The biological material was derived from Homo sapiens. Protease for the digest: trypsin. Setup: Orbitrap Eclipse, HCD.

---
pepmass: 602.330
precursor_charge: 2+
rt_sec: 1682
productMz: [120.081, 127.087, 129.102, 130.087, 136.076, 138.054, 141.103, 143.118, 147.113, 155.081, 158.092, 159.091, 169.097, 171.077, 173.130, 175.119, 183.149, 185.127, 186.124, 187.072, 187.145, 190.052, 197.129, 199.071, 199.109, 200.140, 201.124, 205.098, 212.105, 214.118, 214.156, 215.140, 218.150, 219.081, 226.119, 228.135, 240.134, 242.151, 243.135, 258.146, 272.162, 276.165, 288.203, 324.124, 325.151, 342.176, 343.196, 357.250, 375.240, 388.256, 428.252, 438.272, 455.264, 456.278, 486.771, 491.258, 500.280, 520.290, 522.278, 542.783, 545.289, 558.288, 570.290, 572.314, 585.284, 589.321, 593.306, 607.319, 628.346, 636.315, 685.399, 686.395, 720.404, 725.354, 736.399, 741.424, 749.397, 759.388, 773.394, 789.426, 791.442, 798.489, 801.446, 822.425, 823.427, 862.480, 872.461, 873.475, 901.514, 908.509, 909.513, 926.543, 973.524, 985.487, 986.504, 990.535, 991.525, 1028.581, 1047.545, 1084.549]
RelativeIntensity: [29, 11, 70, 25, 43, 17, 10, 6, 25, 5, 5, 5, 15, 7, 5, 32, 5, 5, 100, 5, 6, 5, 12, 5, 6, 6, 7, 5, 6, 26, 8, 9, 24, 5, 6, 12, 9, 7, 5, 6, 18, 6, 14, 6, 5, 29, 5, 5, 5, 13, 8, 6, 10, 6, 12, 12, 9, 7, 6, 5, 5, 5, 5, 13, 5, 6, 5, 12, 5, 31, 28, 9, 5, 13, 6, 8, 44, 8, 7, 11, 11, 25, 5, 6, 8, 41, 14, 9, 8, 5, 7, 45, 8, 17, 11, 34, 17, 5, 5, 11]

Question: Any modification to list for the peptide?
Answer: Yes. Reportable: oxidation on M7.

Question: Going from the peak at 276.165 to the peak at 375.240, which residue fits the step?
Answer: Observed 99.075, residue mass 99.068, matched to valine (V).

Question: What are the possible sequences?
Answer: NVQILNM[Oxidation]VTR
Match confidence: 0.99

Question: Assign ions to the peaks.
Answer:
186.124 → a2
926.543 → y8-CH4SO
749.397 → y6
862.480 → y7
990.535 → y8
175.119 → y1
636.315 → y5
342.176 → b3
685.399 → y6-CH4SO
214.118 → b2
572.314 → y5-CH4SO
486.771 → y8-H2O²⁺
455.264 → b4
973.524 → y8-NH3
276.165 → y2
522.278 → y4
375.240 → y3
158.092 → y1-NH3
325.151 → b3-NH3

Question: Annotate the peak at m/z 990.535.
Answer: m/z 990.535 is identified as y8, representing the last 8 residues (QILNMVTR), charge 1+.

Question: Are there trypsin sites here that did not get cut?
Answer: No, none.